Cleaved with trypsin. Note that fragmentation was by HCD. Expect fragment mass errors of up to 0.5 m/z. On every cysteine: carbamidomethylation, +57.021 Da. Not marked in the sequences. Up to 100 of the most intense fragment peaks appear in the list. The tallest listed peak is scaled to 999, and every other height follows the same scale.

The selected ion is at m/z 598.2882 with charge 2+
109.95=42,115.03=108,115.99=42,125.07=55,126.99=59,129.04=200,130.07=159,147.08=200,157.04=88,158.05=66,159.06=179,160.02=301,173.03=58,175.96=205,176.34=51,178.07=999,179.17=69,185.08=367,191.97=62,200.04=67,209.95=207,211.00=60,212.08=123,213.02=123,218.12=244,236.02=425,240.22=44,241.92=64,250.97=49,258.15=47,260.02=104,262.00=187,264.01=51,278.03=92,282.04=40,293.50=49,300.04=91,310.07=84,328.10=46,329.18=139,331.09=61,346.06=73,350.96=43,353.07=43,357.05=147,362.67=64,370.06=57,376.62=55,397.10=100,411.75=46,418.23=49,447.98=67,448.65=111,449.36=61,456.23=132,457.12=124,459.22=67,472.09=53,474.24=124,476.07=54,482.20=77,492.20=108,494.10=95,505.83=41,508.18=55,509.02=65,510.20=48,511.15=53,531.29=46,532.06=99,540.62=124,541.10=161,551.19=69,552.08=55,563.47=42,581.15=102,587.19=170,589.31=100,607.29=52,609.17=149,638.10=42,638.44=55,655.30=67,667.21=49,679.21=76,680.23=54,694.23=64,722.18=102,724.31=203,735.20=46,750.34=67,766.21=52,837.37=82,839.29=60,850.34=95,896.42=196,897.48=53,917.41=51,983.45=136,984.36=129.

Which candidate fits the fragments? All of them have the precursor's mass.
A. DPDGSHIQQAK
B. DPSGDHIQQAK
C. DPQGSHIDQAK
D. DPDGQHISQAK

Candidate B: DPSGDHIQQAK.

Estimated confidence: 99%
Fragment ions: 109.95 -> imm. H | 129.04 -> y1-H2O | 147.08 -> y1 | 185.08 -> a2 | 213.02 -> b2 | 218.12 -> y2 | 282.04 -> b3-H2O | 300.04 -> b3 | 329.18 -> y3-NH3 or a4 | 357.05 -> b4 | 448.65 -> y8++ | 456.23 -> y4-H2O | 472.09 -> b5 | 474.24 -> y4 | 492.20 -> y9++ | 581.15 -> a6 | 587.19 -> y5 | 589.31 -> parent-H2O++ | 609.17 -> b6 | 694.23 -> a7 | 722.18 -> b7 | 724.31 -> y6 | 850.34 -> b8 | 896.42 -> y8 | 897.48 -> y8 isotope | 983.45 -> y9